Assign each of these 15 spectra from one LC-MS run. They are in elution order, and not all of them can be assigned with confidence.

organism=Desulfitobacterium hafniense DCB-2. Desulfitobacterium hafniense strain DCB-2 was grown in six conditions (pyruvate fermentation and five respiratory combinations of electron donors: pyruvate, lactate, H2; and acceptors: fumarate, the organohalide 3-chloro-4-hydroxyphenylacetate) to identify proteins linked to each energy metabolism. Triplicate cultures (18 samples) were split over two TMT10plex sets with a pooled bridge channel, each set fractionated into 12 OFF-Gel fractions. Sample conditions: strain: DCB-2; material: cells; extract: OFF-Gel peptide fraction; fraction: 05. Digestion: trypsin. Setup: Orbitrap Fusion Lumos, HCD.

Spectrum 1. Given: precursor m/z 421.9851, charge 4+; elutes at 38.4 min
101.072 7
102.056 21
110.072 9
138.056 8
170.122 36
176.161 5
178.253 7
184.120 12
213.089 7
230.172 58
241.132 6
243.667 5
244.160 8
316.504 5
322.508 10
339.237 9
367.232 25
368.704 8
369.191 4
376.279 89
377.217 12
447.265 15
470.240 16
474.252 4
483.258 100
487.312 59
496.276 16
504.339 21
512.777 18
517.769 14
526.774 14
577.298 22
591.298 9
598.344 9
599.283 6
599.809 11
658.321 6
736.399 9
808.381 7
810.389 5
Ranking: {"(+229.16)-HETRPDSEQK(+229.16)": 0.99}
PTMs: a TMT 6/10/11-plex tag on the N-terminus and a TMT 6/10/11-plex tag on K10 | Molecular formula: C65[13C]8H119N19[15N]2O24 | Protein's organism: Desulfitobacterium hafniense | Order not fixed by the main ion series: T3-R4, P5-D6
Fragment ions: immonium Q (101.072); immonium E (102.056); immonium H (110.072); b1++ (184.120); internal PD (213.089); tag ion (230.172); y2-NH3++ (244.160); b6+++ (322.508); a1 (339.237); b1 (367.232); b4-NH3++ (368.704); internal RPD (369.191); y1 (376.279); b4++ (377.217); internal TRPD (470.240); b6-H2O++ (474.252); b6++ (483.258); y2-NH3 (487.312); b2 (496.276); y2 (504.339); b7-H2O++ (517.769); b7++ (526.774); b8++ (591.298); b4-NH3 (736.399)

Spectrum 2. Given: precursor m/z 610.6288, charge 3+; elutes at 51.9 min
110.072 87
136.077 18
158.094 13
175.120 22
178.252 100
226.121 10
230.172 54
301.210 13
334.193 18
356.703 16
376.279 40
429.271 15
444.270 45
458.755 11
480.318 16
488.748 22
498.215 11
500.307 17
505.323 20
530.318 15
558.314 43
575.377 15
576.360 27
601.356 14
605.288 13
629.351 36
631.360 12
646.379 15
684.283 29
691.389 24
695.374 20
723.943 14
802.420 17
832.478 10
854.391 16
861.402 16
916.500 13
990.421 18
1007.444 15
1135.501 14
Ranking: {"(+229.16)-VDNHQH(+15.99)AVGEC(+57.02)YR": 0.90}
PTMs: a TMT 6/10/11-plex tag on the N-terminus, oxidation on H6 and carbamidomethylation on C11 | Molecular formula: C73[13C]4H117N24[15N]O25S | Protein's organism: Desulfitobacterium hafniense | Order not fixed by the main ion series: V1-D2, A7-V8, G9-E10, C11-Y12
Fragment ions: immonium H (110.072); immonium Y (136.077); y1-NH3 (158.094); y1 (175.120); tag ion (230.172); b2 (444.270); b6++ (488.748); y3 (498.215); a3 (530.318); b3 (558.314); y5 (684.283); b4 (695.374); y7 (854.391); y8-NH3 (990.421); y8 (1007.444); y9 (1135.501)

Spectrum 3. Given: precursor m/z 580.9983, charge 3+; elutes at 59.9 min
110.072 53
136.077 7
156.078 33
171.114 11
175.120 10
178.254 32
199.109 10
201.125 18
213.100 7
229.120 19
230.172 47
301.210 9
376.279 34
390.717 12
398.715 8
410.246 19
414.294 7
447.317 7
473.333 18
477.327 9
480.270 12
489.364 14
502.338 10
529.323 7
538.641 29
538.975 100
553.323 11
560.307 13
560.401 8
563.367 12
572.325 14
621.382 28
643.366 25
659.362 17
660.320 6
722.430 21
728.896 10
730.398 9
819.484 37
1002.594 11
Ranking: no reliable match

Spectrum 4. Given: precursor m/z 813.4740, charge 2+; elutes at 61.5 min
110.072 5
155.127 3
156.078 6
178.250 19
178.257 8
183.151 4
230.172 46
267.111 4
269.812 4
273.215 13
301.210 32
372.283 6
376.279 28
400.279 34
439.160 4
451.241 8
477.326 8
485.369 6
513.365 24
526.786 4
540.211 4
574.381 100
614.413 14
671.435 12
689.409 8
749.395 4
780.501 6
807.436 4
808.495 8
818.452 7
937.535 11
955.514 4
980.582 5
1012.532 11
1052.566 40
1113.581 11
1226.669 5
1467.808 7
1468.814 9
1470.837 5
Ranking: {"(+229.16)-AVITGHEDPTK(+229.16)": 0.99}
PTMs: a TMT 6/10/11-plex tag on the N-terminus and a TMT 6/10/11-plex tag on K11 | Molecular formula: C66[13C]8H122N16[15N]2O22 | Protein's organism: Desulfitobacterium hafniense | Order not fixed by the main ion series: none
Fragment ions: immonium H (110.072); tag ion (230.172); internal HE (267.111); a1 (273.215); b1 (301.210); a2 (372.283); y1 (376.279); b2 (400.279); internal GHED (439.160); y2 (477.326); a3 (485.369); b3 (513.365); b8++ (526.786); y3 (574.381); b4 (614.413); b5 (671.435); y4 (689.409); a6 (780.501); b6 (808.495); y5 (818.452); b7 (937.535); y6 (955.514); y7 (1012.532); b8 (1052.566); y8 (1113.581); y9 (1226.669)

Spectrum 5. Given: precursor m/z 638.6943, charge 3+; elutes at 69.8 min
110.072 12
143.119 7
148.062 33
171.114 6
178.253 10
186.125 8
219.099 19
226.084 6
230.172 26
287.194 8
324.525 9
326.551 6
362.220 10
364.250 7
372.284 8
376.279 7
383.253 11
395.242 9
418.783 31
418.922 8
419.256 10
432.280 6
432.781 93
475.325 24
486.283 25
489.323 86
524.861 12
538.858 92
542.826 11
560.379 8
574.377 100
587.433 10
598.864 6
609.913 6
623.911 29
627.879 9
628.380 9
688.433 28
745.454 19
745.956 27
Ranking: {"(+229.16)-K(+229.16)C(+57.02)AH(+15.99)LVAVENVAE": 0.40, "something unlisted": 0.60}
Fragment ions: immonium H (110.072); y1 (148.062); y2 (219.099); tag ion (230.172); b4++ (486.283); b5++ (542.826); b1 (587.433); b7++ (627.879); b7++ isotope (628.380)

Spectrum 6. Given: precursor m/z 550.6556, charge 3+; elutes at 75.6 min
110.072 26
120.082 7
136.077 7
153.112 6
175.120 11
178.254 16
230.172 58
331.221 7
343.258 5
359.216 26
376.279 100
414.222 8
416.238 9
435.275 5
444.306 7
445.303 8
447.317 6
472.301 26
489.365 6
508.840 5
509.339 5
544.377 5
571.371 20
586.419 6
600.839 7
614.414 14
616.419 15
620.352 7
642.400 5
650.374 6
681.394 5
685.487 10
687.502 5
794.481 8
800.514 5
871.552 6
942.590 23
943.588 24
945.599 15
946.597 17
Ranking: unassigned

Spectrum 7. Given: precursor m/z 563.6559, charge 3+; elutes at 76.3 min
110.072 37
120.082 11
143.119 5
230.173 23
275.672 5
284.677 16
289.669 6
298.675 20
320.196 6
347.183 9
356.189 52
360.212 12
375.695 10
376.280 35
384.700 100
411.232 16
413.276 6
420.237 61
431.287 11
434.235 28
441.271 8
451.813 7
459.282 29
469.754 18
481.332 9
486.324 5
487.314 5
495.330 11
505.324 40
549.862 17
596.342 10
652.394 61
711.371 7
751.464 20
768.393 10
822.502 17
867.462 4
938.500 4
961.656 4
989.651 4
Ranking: no confident match

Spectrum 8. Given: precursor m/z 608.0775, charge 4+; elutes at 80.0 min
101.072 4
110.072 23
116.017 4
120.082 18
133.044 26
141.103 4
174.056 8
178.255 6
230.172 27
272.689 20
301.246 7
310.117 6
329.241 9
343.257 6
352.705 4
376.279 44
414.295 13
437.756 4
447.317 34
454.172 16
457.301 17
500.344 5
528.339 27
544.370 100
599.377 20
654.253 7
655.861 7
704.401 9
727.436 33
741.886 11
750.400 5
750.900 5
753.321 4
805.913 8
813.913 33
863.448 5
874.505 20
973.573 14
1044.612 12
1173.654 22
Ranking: no confident match

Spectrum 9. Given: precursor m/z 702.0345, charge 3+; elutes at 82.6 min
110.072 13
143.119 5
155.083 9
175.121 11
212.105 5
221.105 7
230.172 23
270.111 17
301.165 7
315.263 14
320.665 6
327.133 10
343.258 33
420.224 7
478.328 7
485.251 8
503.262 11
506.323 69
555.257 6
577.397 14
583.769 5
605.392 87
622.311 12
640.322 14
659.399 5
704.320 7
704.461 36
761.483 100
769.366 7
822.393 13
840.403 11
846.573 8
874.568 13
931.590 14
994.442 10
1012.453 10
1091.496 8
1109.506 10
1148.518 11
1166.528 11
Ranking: {"(+229.16)-IYVVGIGPGDAEHM(+31.99)TQR": 0.85, "something unlisted": 0.15}
PTMs: a TMT 6/10/11-plex tag on the N-terminus and dioxidation on M14 | Molecular formula: C88[13C]4H147N24[15N]O29S | Protein's organism: Desulfitobacterium hafniense | Order not fixed by the main ion series: P8-E12, H13-Q16
Fragment ions: immonium H (110.072); internal GP (155.083); y1 (175.121); internal GPG (212.105); tag ion (230.172); internal PGD (270.111); a1 (315.263); internal GPGD (327.133); b1 (343.258); a2 (478.328); b2 (506.323); a3 (577.397); b3 (605.392); y5 (704.320); b4 (704.461); b5 (761.483); a6 (846.573); b6 (874.568); b7 (931.590)

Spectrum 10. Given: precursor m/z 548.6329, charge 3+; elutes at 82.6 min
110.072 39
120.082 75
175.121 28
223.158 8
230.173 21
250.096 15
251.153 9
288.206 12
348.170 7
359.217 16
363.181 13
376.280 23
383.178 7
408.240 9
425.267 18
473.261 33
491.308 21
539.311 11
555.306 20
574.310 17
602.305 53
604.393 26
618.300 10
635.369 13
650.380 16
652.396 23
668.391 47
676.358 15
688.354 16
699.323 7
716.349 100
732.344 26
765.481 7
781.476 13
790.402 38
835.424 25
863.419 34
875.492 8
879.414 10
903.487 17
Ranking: no confident match

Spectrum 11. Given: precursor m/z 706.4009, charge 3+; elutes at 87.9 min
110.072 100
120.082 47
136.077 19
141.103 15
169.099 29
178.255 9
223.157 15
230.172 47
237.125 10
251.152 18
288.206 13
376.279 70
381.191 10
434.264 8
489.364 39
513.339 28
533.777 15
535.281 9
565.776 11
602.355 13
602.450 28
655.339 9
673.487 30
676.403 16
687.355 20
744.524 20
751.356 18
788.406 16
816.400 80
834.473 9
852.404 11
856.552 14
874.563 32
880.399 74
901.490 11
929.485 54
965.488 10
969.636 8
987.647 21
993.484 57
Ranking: unknown

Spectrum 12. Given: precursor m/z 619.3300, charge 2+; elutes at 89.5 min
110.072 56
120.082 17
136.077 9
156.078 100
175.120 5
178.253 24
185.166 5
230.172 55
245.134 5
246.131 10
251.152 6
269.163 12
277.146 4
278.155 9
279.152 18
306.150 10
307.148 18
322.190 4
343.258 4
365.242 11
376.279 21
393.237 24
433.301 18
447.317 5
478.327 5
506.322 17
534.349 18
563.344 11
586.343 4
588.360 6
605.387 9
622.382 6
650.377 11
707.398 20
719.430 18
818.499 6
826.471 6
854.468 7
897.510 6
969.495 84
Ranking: {"(+229.16)-YLGSGFDIH": 0.99}
PTMs: a TMT 6/10/11-plex tag on the N-terminus | Molecular formula: C55[13C]4H85N12[15N]O16 | Protein's organism: Desulfitobacterium hafniense | Order not fixed by the main ion series: none
Fragment ions: immonium H (110.072); immonium F (120.082); immonium Y (136.077); y1 (156.078); tag ion (230.172); y2-H2O (251.152); y2 (269.163); a1 (365.242); b1 (393.237); a2 (478.327); b2 (506.322); b3 (563.344); a4 (622.382); b4 (650.377); b5 (707.398); a6 (826.471); b6 (854.468); b7 (969.495)

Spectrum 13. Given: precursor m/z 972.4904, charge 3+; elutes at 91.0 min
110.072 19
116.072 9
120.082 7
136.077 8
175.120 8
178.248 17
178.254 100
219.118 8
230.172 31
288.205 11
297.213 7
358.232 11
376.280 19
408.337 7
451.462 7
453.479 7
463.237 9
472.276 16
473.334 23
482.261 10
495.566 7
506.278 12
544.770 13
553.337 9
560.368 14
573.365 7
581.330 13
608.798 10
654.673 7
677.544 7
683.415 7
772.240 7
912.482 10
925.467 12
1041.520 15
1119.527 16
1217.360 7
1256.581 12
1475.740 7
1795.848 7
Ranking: {"(+229.16)-QNPNGTAEAFSVLTHNNGAAADW(+31.99)LR": 0.40, "something unlisted": 0.60}
Fragment ions: immonium H (110.072); immonium F (120.082); y1 (175.120); tag ion (230.172); y2 (288.205); b1 (358.232); b2 (472.276); y3 (506.278); b7 (912.482); b8 (1041.520); y10 (1119.527); y11 (1256.581)

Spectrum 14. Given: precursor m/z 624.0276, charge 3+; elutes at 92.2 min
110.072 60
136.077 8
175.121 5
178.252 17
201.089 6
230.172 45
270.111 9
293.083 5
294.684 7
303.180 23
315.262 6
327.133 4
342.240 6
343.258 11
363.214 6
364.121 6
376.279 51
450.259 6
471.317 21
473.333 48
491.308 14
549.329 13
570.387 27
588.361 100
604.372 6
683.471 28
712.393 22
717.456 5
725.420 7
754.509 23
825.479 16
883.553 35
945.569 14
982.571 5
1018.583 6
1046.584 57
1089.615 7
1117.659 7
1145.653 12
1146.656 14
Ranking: {"(+229.16)-LQVLAEM(+31.99)VHPDK(+229.16)": 0.90}
PTMs: a TMT 6/10/11-plex tag on the N-terminus, dioxidation on M7 and a TMT 6/10/11-plex tag on K12 | Molecular formula: C77[13C]8H142N18[15N]2O24S | Protein's organism: Desulfitobacterium hafniense | Order not fixed by the main ion series: none
Fragment ions: immonium H (110.072); internal AE (201.089); tag ion (230.172); internal EM(+31.99) (293.083); y3++ (294.684); a1 (315.262); b1 (343.258); y4++ (363.214); internal AEM(+31.99) (364.121); y1 (376.279); b2 (471.317); y2 (491.308); b3 (570.387); y3 (588.361); b4 (683.471); y4 (725.420); b5 (754.509); b6 (883.553); b7 (1046.584); a8 (1117.659); b8 (1145.653); b8 isotope (1146.656)

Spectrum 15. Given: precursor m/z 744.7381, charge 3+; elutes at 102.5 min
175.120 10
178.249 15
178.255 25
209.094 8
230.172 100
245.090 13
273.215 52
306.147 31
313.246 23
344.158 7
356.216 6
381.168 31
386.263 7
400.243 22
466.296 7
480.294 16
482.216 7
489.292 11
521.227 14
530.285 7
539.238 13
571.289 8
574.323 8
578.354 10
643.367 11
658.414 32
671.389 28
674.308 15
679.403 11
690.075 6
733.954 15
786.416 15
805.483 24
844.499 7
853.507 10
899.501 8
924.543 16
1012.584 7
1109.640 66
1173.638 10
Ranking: {"(+229.16)-C(+47.98)TGYK(+229.16)PLIDAVM(+15.99)TAAR": 0.35, "something unlisted": 0.65}
Fragment ions: y1 (175.120); tag ion (230.172); b1 (381.168); b2 (482.216); b3-H2O (521.227); b5++ (530.285); b3 (539.238); y7-CH4SO (671.389); y8-CH4SO (786.416); y9-CH4SO (899.501); y10-CH4SO (1012.584); y11-CH4SO (1109.640); y11 (1173.638)